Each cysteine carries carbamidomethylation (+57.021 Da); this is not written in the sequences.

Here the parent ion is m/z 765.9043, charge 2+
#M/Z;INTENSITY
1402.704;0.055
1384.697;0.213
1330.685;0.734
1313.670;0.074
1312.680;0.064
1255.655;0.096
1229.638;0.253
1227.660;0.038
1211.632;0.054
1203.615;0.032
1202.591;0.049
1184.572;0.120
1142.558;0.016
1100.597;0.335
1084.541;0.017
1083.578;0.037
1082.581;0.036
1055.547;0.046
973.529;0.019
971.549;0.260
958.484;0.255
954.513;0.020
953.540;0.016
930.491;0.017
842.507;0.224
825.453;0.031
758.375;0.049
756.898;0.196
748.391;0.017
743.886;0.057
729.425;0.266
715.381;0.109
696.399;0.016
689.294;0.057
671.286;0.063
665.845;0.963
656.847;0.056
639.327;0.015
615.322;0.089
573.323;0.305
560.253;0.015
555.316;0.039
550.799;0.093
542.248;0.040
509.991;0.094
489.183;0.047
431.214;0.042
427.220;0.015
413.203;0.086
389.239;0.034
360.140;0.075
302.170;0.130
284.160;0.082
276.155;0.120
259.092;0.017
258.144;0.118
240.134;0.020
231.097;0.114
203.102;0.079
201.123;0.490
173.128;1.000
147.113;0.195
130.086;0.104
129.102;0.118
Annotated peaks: a_2 = 173.128; y_11²⁺ = 665.845; y_11 = 1330.685; b_2 = 201.123; y_9 = 1100.597; y_5 = 573.323; y_6 = 729.425; y_8 = 971.549; b_8 = 958.484; y_10 = 1229.638; y_7 = 842.507; b_12 = 1384.697; p-H2O²⁺ = 756.898; y_1 = 147.113; b_3 = 302.170; y_2 = 276.155; y_2-H2O = 258.144; y_1-H2O = 129.102; int. TE = 231.097; y_12²⁺ = 715.381; y_1-NH3 = 130.086; b_11 = 1255.655; y_9²⁺ = 550.799; y_10²⁺ = 615.322; b_4-H2O = 413.203; b_3-H2O = 284.160; int. TE-CO = 203.102; int. TEE = 360.140; y_11-NH3 = 1313.670; y_11-H2O = 1312.680; b_6-H2O = 671.286; b_6 = 689.294; y_11-H2O²⁺ = 656.847; y_10-H2O = 1211.632; int. TEEE = 489.183; b_4 = 431.214; b_5-H2O = 542.248; y_5-H2O = 555.316; a_11 = 1227.660; y_9-NH3 = 1083.578; y_9-H2O = 1082.581; y_3 = 389.239; a_8 = 930.491; int. EE = 259.092; y_8-H2O = 953.540; b_10 = 1142.558; int. PSLE = 427.220; b_5 = 560.253
Interpretation: TVTEEEIRPSLEK
Assignment confidence: 99%
Modified residues: none | Molecular formula: C65H111N17O25 | Error: +0.2 ppm | Matched intensity: 92% | Organism: Homo sapiens | Precursor neutral mass: 1529.794 Da

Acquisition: Sample origin: Homo sapiens. Peptide fragmentation: HCD.